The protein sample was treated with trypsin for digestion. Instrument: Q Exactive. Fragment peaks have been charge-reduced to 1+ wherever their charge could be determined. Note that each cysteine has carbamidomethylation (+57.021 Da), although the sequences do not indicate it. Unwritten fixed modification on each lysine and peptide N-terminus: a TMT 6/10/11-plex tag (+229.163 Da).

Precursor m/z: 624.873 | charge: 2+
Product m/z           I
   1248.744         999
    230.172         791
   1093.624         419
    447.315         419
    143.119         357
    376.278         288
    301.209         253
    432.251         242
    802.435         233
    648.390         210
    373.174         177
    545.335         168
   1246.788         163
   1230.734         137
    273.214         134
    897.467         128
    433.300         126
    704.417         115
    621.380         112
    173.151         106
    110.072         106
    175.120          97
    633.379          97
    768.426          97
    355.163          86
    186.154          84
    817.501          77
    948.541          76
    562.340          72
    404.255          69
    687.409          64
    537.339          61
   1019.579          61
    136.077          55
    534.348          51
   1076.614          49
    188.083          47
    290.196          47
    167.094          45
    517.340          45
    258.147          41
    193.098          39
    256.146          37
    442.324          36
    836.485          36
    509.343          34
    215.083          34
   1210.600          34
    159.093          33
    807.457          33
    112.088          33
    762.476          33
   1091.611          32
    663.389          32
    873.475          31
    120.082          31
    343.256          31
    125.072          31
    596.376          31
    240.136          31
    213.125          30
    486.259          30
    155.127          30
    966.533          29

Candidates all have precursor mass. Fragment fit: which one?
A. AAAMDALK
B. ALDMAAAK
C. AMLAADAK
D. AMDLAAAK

C (AMLAADAK). Matched b and y ions per candidate: 4 for A, 6 for B, 13 for C and 8 for D.

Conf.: firm
Labelled peaks: 230.172 [intact tag] | 273.214 [a1] | 301.209 [b1] | 376.278 [y1] | 404.255 [a2] | 432.251 [b2] | 447.315 [y2] | 517.340 [a3] | 545.335 [b3] | 562.340 [y3] | 633.379 [y4] | 687.409 [b5] | 704.417 [y5] | 802.435 [b6] | 817.501 [y6] | 873.475 [b7] | 948.541 [y7] | 1248.744 [precursor]